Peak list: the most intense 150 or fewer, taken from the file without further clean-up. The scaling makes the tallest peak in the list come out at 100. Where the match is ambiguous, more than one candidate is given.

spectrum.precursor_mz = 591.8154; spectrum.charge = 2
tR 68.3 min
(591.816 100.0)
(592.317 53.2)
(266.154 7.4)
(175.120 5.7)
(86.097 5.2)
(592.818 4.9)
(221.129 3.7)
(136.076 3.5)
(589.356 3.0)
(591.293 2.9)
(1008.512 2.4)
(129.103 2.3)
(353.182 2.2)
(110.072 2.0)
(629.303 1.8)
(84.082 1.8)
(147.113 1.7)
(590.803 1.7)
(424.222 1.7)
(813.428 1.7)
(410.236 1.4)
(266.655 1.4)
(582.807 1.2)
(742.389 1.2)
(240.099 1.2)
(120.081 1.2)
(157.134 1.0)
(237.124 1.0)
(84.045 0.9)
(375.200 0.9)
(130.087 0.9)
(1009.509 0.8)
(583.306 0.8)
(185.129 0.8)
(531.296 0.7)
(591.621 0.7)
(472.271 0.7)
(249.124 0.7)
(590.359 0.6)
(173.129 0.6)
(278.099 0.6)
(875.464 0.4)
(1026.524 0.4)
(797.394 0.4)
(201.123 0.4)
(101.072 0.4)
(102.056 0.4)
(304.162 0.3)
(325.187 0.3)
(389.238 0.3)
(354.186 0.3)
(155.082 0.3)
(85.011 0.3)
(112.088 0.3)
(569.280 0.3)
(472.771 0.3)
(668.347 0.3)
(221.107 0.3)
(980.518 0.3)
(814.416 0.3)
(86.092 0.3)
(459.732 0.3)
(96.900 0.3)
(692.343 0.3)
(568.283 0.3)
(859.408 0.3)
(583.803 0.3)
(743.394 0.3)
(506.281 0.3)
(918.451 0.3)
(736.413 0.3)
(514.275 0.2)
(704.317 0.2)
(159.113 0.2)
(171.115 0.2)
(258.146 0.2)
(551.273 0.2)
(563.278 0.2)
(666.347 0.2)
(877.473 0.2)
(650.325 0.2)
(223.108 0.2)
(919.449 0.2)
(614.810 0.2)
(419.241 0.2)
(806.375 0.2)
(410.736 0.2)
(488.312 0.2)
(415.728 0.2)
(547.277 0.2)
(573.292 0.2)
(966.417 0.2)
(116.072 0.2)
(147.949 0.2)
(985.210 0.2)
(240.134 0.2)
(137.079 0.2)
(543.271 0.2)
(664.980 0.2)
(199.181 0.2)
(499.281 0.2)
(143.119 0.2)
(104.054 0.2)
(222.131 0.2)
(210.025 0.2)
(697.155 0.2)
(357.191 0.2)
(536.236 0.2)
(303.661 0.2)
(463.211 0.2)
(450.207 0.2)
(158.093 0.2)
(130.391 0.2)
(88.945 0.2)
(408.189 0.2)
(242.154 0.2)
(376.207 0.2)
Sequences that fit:
1. [-17.0265]-QQIALDRAER: 0.99
Modified residues: cyclisation to pyroglutamate on the N-terminus
Elemental formula: C49H83N17O17
Intensity explained: 78%
Bond coverage: 7 of 9
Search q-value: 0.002
From protein: UBX domain-containing protein 4 (Ubxn4, Q8VCH8)
Position in protein: 269-278
Protein's organism: Mus musculus
Measured neutral mass: 1181.616 Da
Order not fixed by the main ion series: Q1-Q2, L5-D6
Fragment annotation:
84.045,a1
86.097,imm L/I
101.072,imm Q
102.056,imm E
112.088,imm R-NH3
158.093,y1-NH3
175.120,y1
240.099,b2
304.162,y2
325.187,a3
353.182,b3
354.186,b3 isotope
357.191,y3-H2O
375.200,y3
376.207,y3 isotope
415.728,y7++
424.222,b4
472.271,y8++
472.771,y8++ isotope
514.275,y4-NH3
531.296,y4
582.807,precursor-H2O++
583.306,precursor-H2O++ isotope
583.803,precursor-H2O++ 2nd isotope
591.816,precursor++
592.317,precursor++ isotope
592.818,precursor++ 2nd isotope
629.303,y5-NH3
742.389,y6-NH3
743.394,y6-NH3 isotope
813.428,y7-NH3
980.518,a9
1008.512,b9
1009.509,b9 isotope

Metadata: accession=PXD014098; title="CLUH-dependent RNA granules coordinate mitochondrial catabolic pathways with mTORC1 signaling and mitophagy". The sample was prepared from Mus musculus. Recorded for this sample: material: primary hepatocytes; genotype: liver-specific Cluh knockout. The enzyme used for digestion was trypsin. MS instrument: Q Exactive | fragmentation: HCD.